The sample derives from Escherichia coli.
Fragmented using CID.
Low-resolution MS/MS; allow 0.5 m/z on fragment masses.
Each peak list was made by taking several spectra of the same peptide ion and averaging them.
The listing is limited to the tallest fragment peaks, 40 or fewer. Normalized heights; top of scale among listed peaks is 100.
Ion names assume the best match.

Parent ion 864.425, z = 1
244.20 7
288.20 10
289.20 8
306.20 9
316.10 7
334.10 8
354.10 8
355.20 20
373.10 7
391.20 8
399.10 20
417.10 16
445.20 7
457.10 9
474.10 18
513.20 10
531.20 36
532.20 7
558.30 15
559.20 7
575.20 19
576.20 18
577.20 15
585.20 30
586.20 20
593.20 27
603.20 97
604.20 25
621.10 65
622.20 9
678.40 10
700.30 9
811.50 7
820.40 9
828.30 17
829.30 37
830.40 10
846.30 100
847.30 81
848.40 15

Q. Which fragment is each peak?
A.
y(5): 531.20
y(6) +F: 678.40
b(5): 621.10
y(3)-H2O: 355.20
y(5)-H2O: 513.20
b(2)-H2O: 316.10
b(5)-H2O: 603.20
b(6)-H2O: 700.30
a(2): 306.20
a(5): 593.20
b(4)-H2O or y(4): 474.10
p-H2O: 846.30
y(5) M+1: 532.20
b(5)-H2O M+1: 604.20
b(5) M+1: 622.20

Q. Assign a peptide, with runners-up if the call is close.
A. WFGTEPK
Assignment confidence: 99%
Alternatives: n/a